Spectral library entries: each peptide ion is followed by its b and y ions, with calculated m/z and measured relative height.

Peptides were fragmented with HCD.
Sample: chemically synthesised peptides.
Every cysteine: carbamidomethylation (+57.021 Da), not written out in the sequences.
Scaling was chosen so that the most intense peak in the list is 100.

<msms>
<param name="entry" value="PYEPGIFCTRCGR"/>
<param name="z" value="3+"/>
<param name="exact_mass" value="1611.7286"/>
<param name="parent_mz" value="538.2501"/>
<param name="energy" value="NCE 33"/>
<peakList>
  <p mass="175.119" intensity="4" label="y1+"/>
  <p mass="232.140" intensity="2" label="y2+"/>
  <p mass="261.123" intensity="20" label="b2+"/>
  <p mass="390.166" intensity="9" label="b3+"/>
  <p mass="392.171" intensity="6" label="y3+"/>
  <p mass="478.713" intensity="3" label="y7++"/>
  <p mass="535.255" intensity="1" label="y8++"/>
  <p mass="544.240" intensity="2" label="b5+"/>
  <p mass="563.766" intensity="6" label="y9++"/>
  <p mass="612.292" intensity="100" label="y10++"/>
  <p mass="676.814" intensity="25" label="y11++"/>
  <p mass="758.345" intensity="25" label="y12++"/>
</peakList>
</msms>

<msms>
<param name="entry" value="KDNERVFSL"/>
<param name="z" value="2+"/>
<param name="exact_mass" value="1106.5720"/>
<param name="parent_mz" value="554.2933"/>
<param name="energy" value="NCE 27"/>
<peakList>
  <p mass="132.102" intensity="25" label="y1+"/>
  <p mass="219.134" intensity="25" label="y2+"/>
  <p mass="244.129" intensity="10" label="b2+"/>
  <p mass="366.202" intensity="6" label="y3+"/>
  <p mass="445.230" intensity="37" label="b7++"/>
  <p mass="488.746" intensity="58" label="b8++"/>
  <p mass="621.372" intensity="7" label="y5+"/>
  <p mass="742.384" intensity="11" label="b6+"/>
  <p mass="750.414" intensity="8" label="y6+"/>
  <p mass="864.457" intensity="42" label="y7+"/>
  <p mass="889.453" intensity="17" label="b7+"/>
  <p mass="976.485" intensity="13" label="b8+"/>
  <p mass="979.484" intensity="100" label="y8+"/>
</peakList>
</msms>

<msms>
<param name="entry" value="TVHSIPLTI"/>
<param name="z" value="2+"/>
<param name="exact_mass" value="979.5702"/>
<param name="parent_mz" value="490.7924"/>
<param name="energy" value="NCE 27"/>
<peakList>
  <p mass="132.102" intensity="73" label="y1+"/>
  <p mass="233.150" intensity="100" label="y2+"/>
  <p mass="318.179" intensity="26" label="b6++"/>
  <p mass="338.182" intensity="27" label="b3+"/>
  <p mass="425.214" intensity="16" label="b4+"/>
  <p mass="538.298" intensity="74" label="b5+"/>
  <p mass="748.435" intensity="60" label="b7+"/>
  <p mass="849.483" intensity="35" label="b8+"/>
</peakList>
</msms>

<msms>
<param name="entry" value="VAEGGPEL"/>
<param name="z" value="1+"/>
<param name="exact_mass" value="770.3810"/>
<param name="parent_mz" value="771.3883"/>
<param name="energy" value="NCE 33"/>
<peakList>
  <p mass="171.113" intensity="8" label="b2+"/>
  <p mass="261.145" intensity="4" label="y2+"/>
  <p mass="300.155" intensity="7" label="b3+"/>
  <p mass="358.197" intensity="100" label="y3+"/>
  <p mass="414.198" intensity="5" label="b5+"/>
  <p mass="415.219" intensity="19" label="y4+"/>
  <p mass="472.240" intensity="12" label="y5+"/>
  <p mass="601.283" intensity="11" label="y6+"/>
  <p mass="640.294" intensity="8" label="b7+"/>
  <p mass="672.320" intensity="6" label="y7+"/>
</peakList>
</msms>

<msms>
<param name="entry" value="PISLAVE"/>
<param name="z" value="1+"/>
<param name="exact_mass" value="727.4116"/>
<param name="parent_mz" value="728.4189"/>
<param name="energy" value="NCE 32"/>
<peakList>
  <p mass="148.060" intensity="7" label="y1+"/>
  <p mass="211.144" intensity="56" label="b2+"/>
  <p mass="247.129" intensity="20" label="y2+"/>
  <p mass="298.176" intensity="100" label="b3+"/>
  <p mass="318.166" intensity="7" label="y3+"/>
  <p mass="411.260" intensity="45" label="b4+"/>
  <p mass="431.250" intensity="2" label="y4+"/>
  <p mass="482.297" intensity="75" label="b5+"/>
  <p mass="518.282" intensity="3" label="y5+"/>
  <p mass="581.366" intensity="16" label="b6+"/>
</peakList>
</msms>

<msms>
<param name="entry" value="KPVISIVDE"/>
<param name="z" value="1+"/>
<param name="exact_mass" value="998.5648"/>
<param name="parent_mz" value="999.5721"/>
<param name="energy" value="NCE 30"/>
<peakList>
  <p mass="148.060" intensity="3" label="y1+"/>
  <p mass="226.155" intensity="17" label="b2+"/>
  <p mass="263.087" intensity="3" label="y2+"/>
  <p mass="325.223" intensity="51" label="b3+"/>
  <p mass="362.156" intensity="7" label="y3+"/>
  <p mass="438.307" intensity="96" label="b4+"/>
  <p mass="525.340" intensity="51" label="b5+"/>
  <p mass="638.424" intensity="100" label="b6+"/>
  <p mass="675.356" intensity="5" label="y6+"/>
  <p mass="737.492" intensity="74" label="b7+"/>
  <p mass="852.519" intensity="48" label="b8+"/>
  <p mass="871.477" intensity="8" label="y8+"/>
</peakList>
</msms>

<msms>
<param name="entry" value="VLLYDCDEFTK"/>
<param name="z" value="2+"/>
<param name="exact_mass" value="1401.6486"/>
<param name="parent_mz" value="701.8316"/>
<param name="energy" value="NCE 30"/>
<peakList>
  <p mass="147.113" intensity="4" label="y1+"/>
  <p mass="213.160" intensity="97" label="b2+"/>
  <p mass="248.160" intensity="5" label="y2+"/>
  <p mass="326.244" intensity="18" label="b3+"/>
  <p mass="395.229" intensity="8" label="y3+"/>
  <p mass="524.271" intensity="8" label="y4+"/>
  <p mass="539.213" intensity="6" label="y8++"/>
  <p mass="595.755" intensity="8" label="y9++"/>
  <p mass="639.298" intensity="6" label="y5+"/>
  <p mass="799.329" intensity="21" label="y6+"/>
  <p mass="914.356" intensity="71" label="y7+"/>
  <p mass="1077.419" intensity="100" label="y8+"/>
  <p mass="1190.503" intensity="80" label="y9+"/>
  <p mass="1303.588" intensity="7" label="y10+"/>
</peakList>
</msms>

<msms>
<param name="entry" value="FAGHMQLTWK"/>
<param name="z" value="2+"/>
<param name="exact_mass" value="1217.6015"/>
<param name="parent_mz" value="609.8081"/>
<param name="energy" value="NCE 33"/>
<peakList>
  <p mass="147.113" intensity="100" label="y1+"/>
  <p mass="219.113" intensity="35" label="b2+"/>
  <p mass="276.134" intensity="11" label="b3+"/>
  <p mass="333.192" intensity="80" label="y2+"/>
  <p mass="336.650" intensity="3" label="b6++"/>
  <p mass="413.193" intensity="35" label="b4+"/>
  <p mass="434.240" intensity="42" label="y3+"/>
  <p mass="443.716" intensity="3" label="b8++"/>
  <p mass="472.245" intensity="73" label="y7++"/>
  <p mass="500.755" intensity="76" label="y8++"/>
  <p mass="536.274" intensity="63" label="y9++"/>
  <p mass="544.234" intensity="28" label="b5+"/>
  <p mass="547.324" intensity="25" label="y4+"/>
  <p mass="672.292" intensity="25" label="b6+"/>
  <p mass="675.382" intensity="32" label="y5+"/>
  <p mass="785.376" intensity="22" label="b7+"/>
  <p mass="806.423" intensity="75" label="y6+"/>
  <p mass="886.424" intensity="23" label="b8+"/>
  <p mass="943.482" intensity="13" label="y7+"/>
  <p mass="1000.503" intensity="37" label="y8+"/>
  <p mass="1071.540" intensity="6" label="y9+"/>
</peakList>
</msms>